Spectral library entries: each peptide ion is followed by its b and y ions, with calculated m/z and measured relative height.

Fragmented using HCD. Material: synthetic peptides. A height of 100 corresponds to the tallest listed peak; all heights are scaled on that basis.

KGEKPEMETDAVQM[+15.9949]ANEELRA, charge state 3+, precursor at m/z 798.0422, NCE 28
246.16	25	y2
315.17	16	b3
359.24	24	y3
400.70	4	b7²⁺
443.26	26	b4
465.22	8	b8²⁺
475.22	13	y8²⁺
488.28	29	y4
515.75	10	b9²⁺
539.25	36	y9²⁺
573.26	48	b10²⁺
588.79	11	y10²⁺
608.78	99	b11²⁺
617.33	21	y5
658.31	48	b12²⁺
669.36	10	b6
722.34	39	b13²⁺
731.37	65	y6
795.86	24	b14²⁺
800.40	7	b7
802.41	100	y7
831.38	7	b15²⁺
888.40	7	b16²⁺
929.44	15	b8
949.44	74	y8
1030.49	9	b9
1077.50	77	y9
1145.51	11	b10
1176.57	11	y10
1216.55	31	b11
1315.62	32	b12

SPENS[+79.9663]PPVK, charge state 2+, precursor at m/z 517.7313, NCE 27
147.11	21	y1
185.09	20	b2
246.18	3	y2
314.13	8	b3
343.23	4	y3
428.18	3	b4
440.29	36	y4
474.22	100	y8²⁺
607.29	6	y5
721.33	17	y6
850.37	20	y7
888.35	3	b8
947.42	3	y8

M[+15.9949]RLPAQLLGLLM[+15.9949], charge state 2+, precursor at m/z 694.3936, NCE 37
166.05	100	y1
279.14	91	y2
304.14	5	b2
357.19	24	b6²⁺
392.22	5	y3
413.73	32	b7²⁺
417.23	8	b3
449.24	5	y4
470.28	6	b8²⁺
498.79	13	b9²⁺
562.33	4	y5
585.32	9	b5
713.38	49	b6
826.46	41	b7
939.54	14	b8
996.57	66	b9
1109.65	28	b10
1222.73	5	b11

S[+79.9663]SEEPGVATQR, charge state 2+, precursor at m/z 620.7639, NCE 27
175.12	5	y1
255.04	3	b2
303.18	2	y2
364.71	13	y7²⁺
384.08	8	b3
404.23	5	y3
429.23	5	y8²⁺
475.26	20	y4
513.12	3	b4
574.33	2	y5
631.35	4	y6
728.40	100	y7
766.27	3	b7
857.45	31	y8

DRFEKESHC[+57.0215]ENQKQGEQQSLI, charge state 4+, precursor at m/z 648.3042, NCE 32
132.10	100	y1
226.12	1	b5³⁺
245.19	32	y2
272.14	3	b2
332.22	2	y3
403.20	2	b6²⁺
440.19	3	b10³⁺
446.71	1	b7²⁺
478.20	5	b11³⁺
515.24	28	b8²⁺
520.89	5	b12³⁺
548.25	10	b4
563.59	2	b13³⁺
595.26	15	b9²⁺
606.27	8	b14³⁺
625.28	5	b15³⁺
659.78	16	b10²⁺
668.29	34	b16³⁺
676.34	5	b5
710.98	41	b17³⁺
716.80	19	b11²⁺
724.67	2	y18³⁺
753.67	26	b18³⁺
780.83	44	b12²⁺
782.68	34	b19³⁺
805.38	15	b6
820.37	6	b20³⁺
844.88	10	b13²⁺
892.42	3	b7
908.91	7	b14²⁺
937.42	3	b15²⁺
1001.94	7	b16²⁺
1029.47	5	b8

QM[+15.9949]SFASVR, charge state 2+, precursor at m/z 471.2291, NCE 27
175.12	14	y1
274.19	9	y2
276.10	7	b2
361.22	42	y3
407.20	2	y7²⁺
432.26	78	y4
579.32	29	y5
666.36	100	y6
813.39	5	y7

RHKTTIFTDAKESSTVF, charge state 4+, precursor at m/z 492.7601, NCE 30
166.09	100	y1
211.63	1	b3²⁺
262.16	1	b4²⁺
265.15	2	y2
294.17	4	b2
312.68	3	b5²⁺
369.22	12	b6²⁺
422.26	4	b3
442.76	6	b7²⁺
493.28	18	b8²⁺
505.94	2	b13³⁺
523.31	1	b4
550.80	8	b9²⁺
586.31	10	b10²⁺
624.36	3	b5
650.36	3	b11²⁺
714.88	5	b12²⁺
737.44	5	b6
758.40	3	b13²⁺
852.44	2	b15²⁺
884.51	2	b7

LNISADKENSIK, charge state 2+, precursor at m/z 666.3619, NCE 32
147.11	25	y1
228.13	100	b2
260.20	4	y2
341.22	8	b3
347.23	3	y3
428.25	3	b4
452.74	2	y8²⁺
461.27	8	y4
496.26	16	y9²⁺
552.80	24	y10²⁺
590.31	7	y5
593.31	1	b11²⁺
609.82	16	y11²⁺
614.31	1	b6
718.41	10	y6
833.44	10	y7
871.45	1	b8
904.47	14	y8
991.51	42	y9
1072.53	3	b10
1104.59	14	y10
1185.61	2	b11
1218.63	2	y11